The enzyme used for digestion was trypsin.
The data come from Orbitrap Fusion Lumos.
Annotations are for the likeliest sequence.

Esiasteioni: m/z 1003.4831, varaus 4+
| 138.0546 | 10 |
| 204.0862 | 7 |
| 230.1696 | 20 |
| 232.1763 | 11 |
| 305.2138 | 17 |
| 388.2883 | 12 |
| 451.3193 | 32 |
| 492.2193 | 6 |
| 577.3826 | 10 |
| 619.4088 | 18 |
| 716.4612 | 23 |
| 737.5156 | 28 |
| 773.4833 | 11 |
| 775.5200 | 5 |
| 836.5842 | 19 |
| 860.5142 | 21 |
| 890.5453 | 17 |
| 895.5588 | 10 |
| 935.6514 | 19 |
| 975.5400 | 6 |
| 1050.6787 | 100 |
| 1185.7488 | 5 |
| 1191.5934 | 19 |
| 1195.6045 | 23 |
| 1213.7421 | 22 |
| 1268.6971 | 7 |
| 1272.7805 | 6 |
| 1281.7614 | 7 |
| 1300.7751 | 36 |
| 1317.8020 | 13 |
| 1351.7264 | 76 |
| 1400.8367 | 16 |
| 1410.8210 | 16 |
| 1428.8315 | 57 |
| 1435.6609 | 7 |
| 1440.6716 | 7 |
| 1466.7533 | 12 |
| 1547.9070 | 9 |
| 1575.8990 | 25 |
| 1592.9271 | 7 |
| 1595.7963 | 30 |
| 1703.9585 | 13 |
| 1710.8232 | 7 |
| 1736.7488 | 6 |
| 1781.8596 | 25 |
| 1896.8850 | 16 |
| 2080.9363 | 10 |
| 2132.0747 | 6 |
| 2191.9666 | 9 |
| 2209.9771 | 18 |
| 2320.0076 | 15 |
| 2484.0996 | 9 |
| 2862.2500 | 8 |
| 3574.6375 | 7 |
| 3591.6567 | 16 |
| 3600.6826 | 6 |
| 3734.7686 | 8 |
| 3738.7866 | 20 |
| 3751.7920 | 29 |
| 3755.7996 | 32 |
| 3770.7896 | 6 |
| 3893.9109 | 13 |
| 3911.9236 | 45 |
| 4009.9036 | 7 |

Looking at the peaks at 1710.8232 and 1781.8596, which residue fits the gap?
Difference 71.0364, in line with alanine (A) (residue mass 71.0371).

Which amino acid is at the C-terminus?
K, lysine.

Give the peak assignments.
y1 +K[+304.2071] = 451.3193 | y3 +PA = 619.4088 | y4 +P = 716.4612 | y5 +G = 773.4833 | y6 +S = 860.5142 | y7 +D = 975.5400 | y10 +YGR = 1351.7264 | y11 +D = 1466.7533 | y12 +E = 1595.7963 | y13 +D = 1710.8232 | y14 +A = 1781.8596 | y15 +D = 1896.8850 | b1 +[+304.2071]-K[+304.2071] = 737.5156 | b2 +V = 836.5842 | b3 +V = 935.6514 | b4 +D = 1050.6787 | b5 +Y = 1213.7421 | b6 +S = 1300.7751 | b7 +Q = 1428.8315 | b8 +F = 1575.8990 | b9 +Q = 1703.9585 | y17-H3PO4 = 2080.9363 | y18-H3PO4 = 2209.9771 | b7-H2O = 1410.8210 | b13-H3PO4 = 2132.0747 | b19-H2O = 2862.2500 | a5 = 1185.7488 | a6 = 1272.7805 | a7 = 1400.8367 | a8 = 1547.9070 | internal DYGR = 492.2193 | cleaved tag = 305.2138

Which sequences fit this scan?
1. [+304.2071]-K[+304.2071]VVDYSQFQES[+79.9663]DDADEDYGRDSGPPAK[+304.2071] (0.99)